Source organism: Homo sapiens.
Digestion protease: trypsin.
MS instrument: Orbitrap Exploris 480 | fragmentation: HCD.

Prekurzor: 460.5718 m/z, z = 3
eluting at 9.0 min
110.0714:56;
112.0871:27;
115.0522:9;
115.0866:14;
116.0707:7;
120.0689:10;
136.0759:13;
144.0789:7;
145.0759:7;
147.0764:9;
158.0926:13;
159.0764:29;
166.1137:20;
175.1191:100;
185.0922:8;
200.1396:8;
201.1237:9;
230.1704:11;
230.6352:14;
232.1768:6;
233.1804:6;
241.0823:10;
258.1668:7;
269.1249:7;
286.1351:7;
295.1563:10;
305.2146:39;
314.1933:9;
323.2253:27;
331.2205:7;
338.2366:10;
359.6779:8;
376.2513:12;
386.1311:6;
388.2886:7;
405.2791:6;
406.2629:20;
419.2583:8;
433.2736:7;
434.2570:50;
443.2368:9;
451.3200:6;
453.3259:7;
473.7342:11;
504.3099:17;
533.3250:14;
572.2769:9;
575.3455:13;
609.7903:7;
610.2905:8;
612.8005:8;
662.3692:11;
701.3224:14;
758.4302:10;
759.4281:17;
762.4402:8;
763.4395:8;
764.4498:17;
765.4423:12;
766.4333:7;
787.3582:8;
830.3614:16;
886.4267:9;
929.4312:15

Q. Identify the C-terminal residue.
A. Arginine [R].

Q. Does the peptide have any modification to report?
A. Yes. On the peptide: a TMTpro tag on the N-terminus.

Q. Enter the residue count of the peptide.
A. Number of residues: 8.

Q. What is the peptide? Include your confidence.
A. (tmtpro)-EVEEEERR - confident

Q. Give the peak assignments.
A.
Imm-R-NH3	112.0871
y1-NH3	158.0926
y2(2+)	166.1137
y1	175.1191
y3(2+)	230.6352
y4(2+)	295.1563
intact tag	305.2146
y2-NH3	314.1933
y2	331.2205
y5(2+)	359.6779
a1	406.2629
b1	434.2570
y3-NH3	443.2368
y7(2+)	473.7342
b2	533.3250
y4-NH3	572.2769
b3	662.3692
y5-NH3	701.3224
y6-NH3	830.3614
y7-NH3	929.4312

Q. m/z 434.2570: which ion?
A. The peak at m/z 434.2570 belongs to b1, i.e. the first residue (E), charge 1+.

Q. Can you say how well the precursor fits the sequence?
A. Theory gives m/z 460.5744; the error is then -5.6 ppm.

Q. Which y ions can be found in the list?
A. y1, y2, y3, y4, y5 and y7.